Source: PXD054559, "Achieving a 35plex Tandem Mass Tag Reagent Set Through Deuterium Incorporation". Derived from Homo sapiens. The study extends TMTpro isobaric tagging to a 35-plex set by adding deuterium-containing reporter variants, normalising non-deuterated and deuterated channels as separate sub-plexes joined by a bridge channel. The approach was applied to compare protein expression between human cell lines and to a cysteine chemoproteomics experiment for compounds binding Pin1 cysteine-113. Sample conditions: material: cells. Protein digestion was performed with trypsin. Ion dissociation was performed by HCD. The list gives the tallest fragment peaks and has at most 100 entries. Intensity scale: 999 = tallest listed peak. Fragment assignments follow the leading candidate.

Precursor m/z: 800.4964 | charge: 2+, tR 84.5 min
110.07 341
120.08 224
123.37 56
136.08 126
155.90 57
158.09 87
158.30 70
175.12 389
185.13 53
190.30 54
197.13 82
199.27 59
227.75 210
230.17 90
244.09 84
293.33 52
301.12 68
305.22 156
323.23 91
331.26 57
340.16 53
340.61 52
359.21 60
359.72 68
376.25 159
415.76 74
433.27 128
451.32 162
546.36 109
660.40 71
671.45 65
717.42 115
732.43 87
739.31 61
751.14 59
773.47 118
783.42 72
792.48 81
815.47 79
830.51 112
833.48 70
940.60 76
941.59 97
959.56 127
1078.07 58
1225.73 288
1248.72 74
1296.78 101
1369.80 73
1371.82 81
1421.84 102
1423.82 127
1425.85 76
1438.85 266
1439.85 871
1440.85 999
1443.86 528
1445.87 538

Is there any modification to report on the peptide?
Yes, as follows: a TMTpro tag on the N-terminus.

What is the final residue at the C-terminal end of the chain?
R (arginine).

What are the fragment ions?
158.09 = y1-NH3, 175.12 = y1, 305.22 = cleaved tag, 376.25 = b1, 433.27 = b2, 546.36 = b3, 660.40 = b4, 717.42 = b5, 830.51 = b6, 940.60 = y9

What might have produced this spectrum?
1) (tmtpro)-AGLNGLQLAVLAR	firm

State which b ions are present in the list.
b1, b2, b3, b4, b5 and b6.

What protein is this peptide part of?
ATPase WRNIP1 (WRNIP1, Q96S55), residues 442 to 454.

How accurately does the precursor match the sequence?
The m/z calculates to 800.4969, so the error is -0.6 ppm.

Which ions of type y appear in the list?
y1 and y9.